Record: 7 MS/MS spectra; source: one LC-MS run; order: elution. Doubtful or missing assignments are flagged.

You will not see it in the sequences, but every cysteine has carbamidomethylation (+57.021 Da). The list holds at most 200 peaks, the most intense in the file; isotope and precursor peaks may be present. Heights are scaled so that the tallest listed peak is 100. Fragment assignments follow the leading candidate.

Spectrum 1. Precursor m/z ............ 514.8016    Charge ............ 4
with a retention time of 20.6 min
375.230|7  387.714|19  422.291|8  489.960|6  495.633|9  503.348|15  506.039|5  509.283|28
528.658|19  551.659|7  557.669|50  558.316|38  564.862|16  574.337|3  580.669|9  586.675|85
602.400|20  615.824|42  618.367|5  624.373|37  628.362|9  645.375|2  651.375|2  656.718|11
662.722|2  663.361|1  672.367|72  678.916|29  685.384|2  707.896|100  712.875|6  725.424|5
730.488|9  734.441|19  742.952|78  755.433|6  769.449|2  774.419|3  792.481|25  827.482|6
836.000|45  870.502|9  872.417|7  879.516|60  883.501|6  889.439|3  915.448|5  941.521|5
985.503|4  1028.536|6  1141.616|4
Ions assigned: 586.675 y15³⁺, 742.952 y12²⁺, 879.516 y15²⁺, 557.669 y14³⁺, 836.000 y14²⁺, 624.373 y16³⁺, 678.916 y11²⁺, 792.481 y13²⁺, 602.400 y5, 734.441 y12-NH3²⁺, 528.658 y13³⁺, 564.862 y9²⁺, 495.633 y12³⁺, 870.502 y15-H2O²⁺, 730.488 y6, 422.291 y7²⁺, 375.230 y3, 827.482 y14-NH3²⁺, 941.521 b17²⁺
Putative peptide: ANLSSVQIDRELKVKISR
Confidence in the match: 99%

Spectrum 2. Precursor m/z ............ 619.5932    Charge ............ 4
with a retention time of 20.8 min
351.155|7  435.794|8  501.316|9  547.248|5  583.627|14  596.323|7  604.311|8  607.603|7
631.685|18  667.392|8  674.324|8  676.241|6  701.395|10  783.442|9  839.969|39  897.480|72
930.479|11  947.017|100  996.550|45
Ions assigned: 947.017 y16²⁺, 897.480 y15²⁺, 996.550 y17²⁺, 839.969 y14²⁺, 631.685 y16³⁺, 501.316 y5, 435.794 y8²⁺
Putative peptide: AVANQVVDNYYRPDLKKAALAR
Confidence in the match: 90%

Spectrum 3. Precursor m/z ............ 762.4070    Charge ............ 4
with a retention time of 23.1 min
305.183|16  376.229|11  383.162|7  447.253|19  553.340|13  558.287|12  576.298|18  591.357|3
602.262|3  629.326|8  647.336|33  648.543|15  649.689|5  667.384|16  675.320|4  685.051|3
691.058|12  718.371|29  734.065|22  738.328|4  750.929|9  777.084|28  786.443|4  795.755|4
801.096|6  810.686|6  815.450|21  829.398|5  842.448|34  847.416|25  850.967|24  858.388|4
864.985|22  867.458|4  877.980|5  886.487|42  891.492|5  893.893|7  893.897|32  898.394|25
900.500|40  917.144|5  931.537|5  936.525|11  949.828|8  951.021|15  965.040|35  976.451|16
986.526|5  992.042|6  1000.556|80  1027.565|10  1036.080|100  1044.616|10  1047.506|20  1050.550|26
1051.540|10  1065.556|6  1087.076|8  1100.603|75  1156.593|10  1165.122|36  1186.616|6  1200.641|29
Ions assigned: 1036.080 b19²⁺, 1000.556 b18²⁺, 1100.603 b20²⁺, 1165.122 b21²⁺, 965.040 b17²⁺, 647.336 y7, 718.371 y8, 1200.641 b22²⁺, 777.084 b21³⁺, 847.416 y9, 734.065 b20³⁺, 1047.506 y11, 447.253 y5, 576.298 y6, 667.384 b18³⁺, 976.451 y10, 305.183 y3, 553.340 b5, 691.058 b19³⁺, 558.287 y6-H2O, 1027.565 b19-NH3²⁺, 1044.616 b10, 1156.593 b21-NH3²⁺, 629.326 y7-H2O, 992.042 b18-NH3²⁺, 986.526 b28³⁺, 829.398 y9-H2O, 931.537 b9, 867.458 b24³⁺
Putative peptide: SIVPRPPPSLKKLQEEEAAEEAAEAAKSA
Confidence in the match: 90%

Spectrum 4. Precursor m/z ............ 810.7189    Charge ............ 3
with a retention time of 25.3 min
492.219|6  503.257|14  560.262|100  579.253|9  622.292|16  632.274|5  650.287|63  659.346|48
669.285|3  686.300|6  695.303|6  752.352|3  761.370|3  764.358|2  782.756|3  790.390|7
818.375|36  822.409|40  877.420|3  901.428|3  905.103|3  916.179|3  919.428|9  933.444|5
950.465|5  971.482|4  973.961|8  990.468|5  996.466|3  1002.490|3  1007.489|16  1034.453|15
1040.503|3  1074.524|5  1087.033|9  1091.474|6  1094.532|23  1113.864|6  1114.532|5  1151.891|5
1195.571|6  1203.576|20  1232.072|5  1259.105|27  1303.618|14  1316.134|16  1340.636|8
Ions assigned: nothing assigned
Putative peptide: unassigned

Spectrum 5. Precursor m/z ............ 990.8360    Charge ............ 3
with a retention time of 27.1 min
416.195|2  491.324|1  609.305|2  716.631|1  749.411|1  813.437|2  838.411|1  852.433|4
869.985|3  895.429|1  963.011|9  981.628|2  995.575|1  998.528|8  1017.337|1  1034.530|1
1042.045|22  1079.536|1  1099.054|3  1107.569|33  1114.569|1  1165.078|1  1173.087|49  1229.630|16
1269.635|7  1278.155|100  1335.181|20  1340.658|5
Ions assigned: 1278.155 y24²⁺, 1173.087 y22²⁺, 1107.569 y21²⁺, 1042.045 y20²⁺, 1335.181 y25²⁺, 1229.630 y23²⁺, 963.011 y18²⁺, 998.528 y19²⁺, 1269.635 y24-NH3²⁺, 1099.054 y21-NH3²⁺, 869.985 y16²⁺, 416.195 b4, 981.628 y8, 609.305 b6-NH3, 813.437 y15²⁺, 491.324 y8²⁺
Putative peptide: MGINPIMMSAGELESGNAGEPAKLIRQR
Confidence in the match: 90%

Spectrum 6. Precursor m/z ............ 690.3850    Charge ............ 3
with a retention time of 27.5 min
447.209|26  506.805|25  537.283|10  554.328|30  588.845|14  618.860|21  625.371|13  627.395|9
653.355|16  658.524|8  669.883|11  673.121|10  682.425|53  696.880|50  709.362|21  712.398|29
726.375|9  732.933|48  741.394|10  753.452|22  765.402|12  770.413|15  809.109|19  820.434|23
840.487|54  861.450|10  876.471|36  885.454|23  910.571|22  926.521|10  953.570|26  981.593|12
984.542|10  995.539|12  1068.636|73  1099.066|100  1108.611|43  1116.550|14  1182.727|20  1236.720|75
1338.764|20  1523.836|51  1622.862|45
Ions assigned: nothing assigned
Putative peptide: not identified

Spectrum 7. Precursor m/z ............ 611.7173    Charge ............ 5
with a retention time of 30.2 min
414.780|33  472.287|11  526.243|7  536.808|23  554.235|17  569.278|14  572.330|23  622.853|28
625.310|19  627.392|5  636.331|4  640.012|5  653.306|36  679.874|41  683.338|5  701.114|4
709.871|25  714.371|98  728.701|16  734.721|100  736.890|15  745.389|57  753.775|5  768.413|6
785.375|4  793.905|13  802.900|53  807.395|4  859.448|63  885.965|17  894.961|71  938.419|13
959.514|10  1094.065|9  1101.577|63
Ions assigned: 734.721 y20³⁺, 894.961 y16²⁺, 859.448 y15²⁺, 1101.577 y20²⁺, 745.389 y13²⁺, 802.900 y14²⁺, 679.874 y12²⁺, 414.780 y7²⁺, 622.853 y11²⁺, 536.808 y9²⁺, 572.330 y10²⁺, 625.310 b12-NH3²⁺, 885.965 y16-H2O²⁺, 736.890 y13-NH3²⁺, 793.905 y14-H2O²⁺, 472.287 y8²⁺, 627.392 y5-NH3
Putative peptide: SIGMIDHVPGMKALDMNTAEDAIVRLTR
Confidence in the match: 90%

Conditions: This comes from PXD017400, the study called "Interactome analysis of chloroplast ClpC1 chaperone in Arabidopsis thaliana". Taxonomy: Arabidopsis thaliana. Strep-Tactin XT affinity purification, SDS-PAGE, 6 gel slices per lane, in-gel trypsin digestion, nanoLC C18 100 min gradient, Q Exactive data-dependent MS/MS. Sample details: material: rosette leaf, StrepTactin affinity eluate. The digesting enzyme was trypsin. Instrument = Q Exactive.